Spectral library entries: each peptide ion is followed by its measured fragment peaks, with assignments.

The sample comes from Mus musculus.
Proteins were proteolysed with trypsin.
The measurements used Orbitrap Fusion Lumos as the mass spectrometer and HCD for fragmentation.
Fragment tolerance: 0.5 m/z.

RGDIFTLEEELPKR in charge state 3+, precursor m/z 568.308
(102.11, 22);
(120.07, 36) [imm. F];
(129.14, 66) [a(1)];
(130.16, 23);
(136.08, 30);
(147.09, 22);
(175.11, 38) [y(1)];
(183.14, 22);
(185.18, 24);
(200.36, 24);
(201.12, 24);
(211.08, 30);
(228.13, 50);
(242.18, 28);
(243.08, 24);
(244.13, 37);
(313.18, 36);
(314.18, 30);
(329.13, 22) [b(3)];
(336.83, 28);
(400.30, 60) [y(3)];
(442.23, 32) [b(4)];
(450.95, 22) [y(7)(2+)];
(454.28, 22);
(465.63, 29);
(466.60, 51) [b(8)(2+)];
(467.37, 33);
(498.01, 34);
(513.28, 43) [y(4)];
(518.33, 26);
(524.03, 32);
(528.85, 44);
(549.96, 36);
(558.50, 23);
(559.40, 24);
(562.44, 34) [parent-18(3+)];
(580.89, 35);
(589.29, 33) [b(5)];
(596.26, 32) [b(10)(2+)];
(642.40, 29) [y(5)];
(654.45, 49);
(672.59, 54);
(673.37, 30);
(676.36, 34);
(677.28, 33);
(690.29, 65) [b(6)];
(691.28, 29) [b(6) M+1];
(709.27, 37);
(711.12, 23);
(737.24, 100);
(738.03, 73);
(771.39, 48) [y(6)];
(772.38, 22) [y(6) M+1];
(790.37, 22);
(792.57, 51);
(793.39, 58);
(794.38, 36);
(803.32, 48) [b(7)];
(822.36, 30);
(900.46, 40) [y(7)];
(901.40, 29) [y(7) M+1];
(906.45, 23);
(907.43, 50);
(919.40, 33)
Probability correct: 99%

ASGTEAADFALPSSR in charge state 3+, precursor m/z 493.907
(120.08, 23) [imm. F];
(129.10, 35);
(130.13, 5);
(143.12, 6);
(147.15, 9);
(157.09, 7) [y(1)-18];
(159.10, 5) [b(2)];
(171.11, 4);
(175.17, 8) [y(1) or y(3)(2+)];
(183.17, 11);
(185.09, 8);
(211.14, 6);
(223.76, 29) [y(4)(2+) or b(5)(2+)];
(228.16, 5);
(280.32, 4);
(349.17, 9) [y(3)];
(425.16, 5);
(428.14, 9) [b(5)-18 or y(4)-18];
(429.20, 7);
(443.25, 6);
(446.15, 100) [y(4) or b(5)];
(447.13, 26);
(448.15, 6);
(476.20, 8);
(485.26, 7);
(486.00, 6);
(499.17, 5) [b(6)-18];
(517.26, 5) [b(6)];
(547.81, 5);
(554.22, 11);
(559.25, 18) [y(5)];
(560.21, 7) [y(5) M+1];
(561.45, 8);
(562.57, 7);
(583.45, 21);
(588.33, 6) [b(7)];
(630.29, 12) [y(6)];
(631.25, 5) [y(6) M+1];
(632.18, 6);
(652.73, 7);
(667.32, 8);
(668.25, 6);
(685.21, 6) [b(8)-18];
(700.28, 5);
(703.23, 13) [b(8)];
(704.16, 6) [b(8) M+1];
(709.52, 6);
(713.06, 10);
(745.37, 5);
(760.49, 6);
(769.40, 12);
(770.00, 11);
(802.36, 5);
(813.40, 5);
(814.41, 5);
(816.46, 6);
(826.17, 19);
(832.27, 9) [b(9)-18];
(833.33, 5) [b(9)-18 M+1];
(850.29, 7) [b(9)];
(851.27, 5) [b(9) M+1];
(873.46, 4);
(885.37, 17);
(903.30, 6) [b(10)-18]
Probability correct: 99%

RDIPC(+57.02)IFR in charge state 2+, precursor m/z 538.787
(120.14, 58) [imm. F];
(129.12, 51) [a(1)];
(130.08, 17);
(136.07, 42);
(147.13, 27);
(169.12, 19);
(173.09, 24);
(175.12, 53) [y(1)];
(183.10, 20);
(187.19, 55);
(193.16, 37);
(197.16, 16);
(201.10, 17);
(213.07, 18);
(215.16, 29);
(219.17, 50);
(227.14, 19);
(230.17, 19);
(272.16, 27) [b(2)];
(281.09, 18);
(283.07, 23);
(301.06, 21);
(325.10, 18);
(343.16, 17);
(347.22, 18);
(375.12, 16);
(385.22, 18) [b(3)];
(416.95, 26);
(418.20, 32);
(423.31, 56);
(438.13, 24);
(438.92, 34);
(442.25, 19);
(443.68, 17);
(474.23, 20);
(482.51, 18);
(488.44, 16);
(493.30, 20);
(521.29, 32);
(530.13, 100) [parent-18(2+)];
(530.85, 38);
(593.65, 20);
(602.35, 20);
(636.26, 80);
(642.28, 16) [b(5)];
(688.35, 16);
(689.27, 17);
(692.34, 22) [y(5)];
(697.58, 29);
(707.32, 20);
(714.27, 18);
(735.32, 87);
(755.42, 20) [b(6)];
(778.34, 17);
(805.40, 28) [y(6)];
(829.28, 61);
(830.33, 36);
(834.27, 20);
(846.41, 46);
(863.36, 88);
(875.30, 24);
(902.42, 19) [b(7)];
(924.41, 17);
(964.46, 46)
Probability correct: 99%